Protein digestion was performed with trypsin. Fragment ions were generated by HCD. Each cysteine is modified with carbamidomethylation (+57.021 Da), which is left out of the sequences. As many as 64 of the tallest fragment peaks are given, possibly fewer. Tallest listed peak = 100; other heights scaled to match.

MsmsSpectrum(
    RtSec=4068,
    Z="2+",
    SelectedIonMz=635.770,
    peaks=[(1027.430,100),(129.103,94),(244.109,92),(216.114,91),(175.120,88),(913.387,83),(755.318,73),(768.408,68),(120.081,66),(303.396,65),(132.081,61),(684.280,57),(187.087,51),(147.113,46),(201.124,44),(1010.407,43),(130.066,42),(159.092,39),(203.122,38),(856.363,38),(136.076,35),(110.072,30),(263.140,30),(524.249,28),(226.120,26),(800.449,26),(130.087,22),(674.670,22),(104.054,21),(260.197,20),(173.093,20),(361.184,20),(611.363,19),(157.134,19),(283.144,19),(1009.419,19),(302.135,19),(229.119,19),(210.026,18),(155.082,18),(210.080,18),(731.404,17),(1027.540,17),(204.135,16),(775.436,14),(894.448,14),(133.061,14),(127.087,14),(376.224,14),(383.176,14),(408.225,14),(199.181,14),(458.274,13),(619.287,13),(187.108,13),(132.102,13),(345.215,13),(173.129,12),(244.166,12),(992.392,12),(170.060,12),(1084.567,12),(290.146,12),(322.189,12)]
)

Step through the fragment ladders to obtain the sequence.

For precursor m/z 635.770 and charge 2+: neutral mass 1269.525 Da.

Beginning at water plus a proton (19.018), read the y ions from the C-terminus:
y1 175.120: +156.102 = R
y2 290.146: +115.026 = D
y3 361.184: +71.038 = A
y4 524.249: +163.065 = Y
y5 684.280: +160.031 = C(+57.02)
y6 755.318: +71.038 = A
y7 856.363: +101.045 = T
y8 913.387: +57.024 = G
y9 1027.430: +114.043 = N
From the last y ion to the whole peptide (MH+): 243.10 = possibly D + K, or D + Q, or E + N, or G + W

These steps get as far as [243.10 Da]NGTACYADR, leaving the gaps open.

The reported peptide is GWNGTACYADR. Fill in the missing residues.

GW accounts for the 243.10 gap (calc. 243.101).
The whole peptide comes to 1269.520 Da, against 1269.525 measured.

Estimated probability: 0.99
Peak assignments:
- 175.120: y1
- 290.146: y2
- 361.184: y3
- 524.249: y4
- 684.280: y5
- 755.318: y6
- 856.363: y7
- 913.387: y8
- 1027.430: y9
- 244.109: b2
- 1009.419: y9-H2O
- 1010.407: y9-NH3
- 216.114: a2
- 136.076: imm Y
- 159.092: imm W